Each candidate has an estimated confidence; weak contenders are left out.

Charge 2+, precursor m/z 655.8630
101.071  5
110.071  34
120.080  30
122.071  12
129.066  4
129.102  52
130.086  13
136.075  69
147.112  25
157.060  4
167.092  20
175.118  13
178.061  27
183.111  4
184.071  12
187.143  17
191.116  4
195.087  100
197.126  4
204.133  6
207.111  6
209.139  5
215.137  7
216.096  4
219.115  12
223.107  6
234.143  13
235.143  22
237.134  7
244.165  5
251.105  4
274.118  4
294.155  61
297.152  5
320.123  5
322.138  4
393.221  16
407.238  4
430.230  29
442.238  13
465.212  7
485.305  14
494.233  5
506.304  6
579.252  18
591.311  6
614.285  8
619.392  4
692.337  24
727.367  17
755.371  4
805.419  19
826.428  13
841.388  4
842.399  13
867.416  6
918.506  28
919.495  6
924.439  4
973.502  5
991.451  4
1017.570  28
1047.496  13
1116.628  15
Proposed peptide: LTFLGC(+57.02)IIVM(+15.99)K
Posterior probability: 0.98
Modified residues: carbamidomethylation on C6 and oxidation on M10
Theoretical neutral mass: 1309.7138 Da
Error: -1.8 ppm
Share of listed intensity explained: 29%
Bonds covered: 6 of 10
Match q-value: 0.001
Protein match: Thioredoxin-related transmembrane protein 2-B,Thioredoxin-related transmembrane protein 2 homolog,Thioredoxin-related transmembrane protein 2 (MEDL_31181, A0A8S3SD94)
Protein positions: 2-12
Neutral mass: 1309.711 Da
Order not shown by the fragments: L1-T2, F3-C6
Peak assignments:
m/z 147.112: y(1)+
m/z 393.221: y(3)+
m/z 506.304: y(4)+
m/z 619.392: y(5)+
m/z 215.137: b(2)+
m/z 692.337: b(6)+
m/z 805.419: b(7)+
m/z 918.506: b(8)+
m/z 1017.570: b(9)+
m/z 129.102: y(1)-H2O+
m/z 130.086: y(1)-NH3+
m/z 197.126: b(2)-H2O+
m/z 187.143: a(2)+
m/z 120.080: imm. F

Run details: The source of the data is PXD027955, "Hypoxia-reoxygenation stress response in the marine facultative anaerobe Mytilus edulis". The sample originates from Mytilus edulis. Recorded for this sample: material: digestive gland mitochondria; extract: phosphoprotein enrichment; treatment: normoxic control. Peptides were produced with trypsin as the protease. Instrument used: Q Exactive.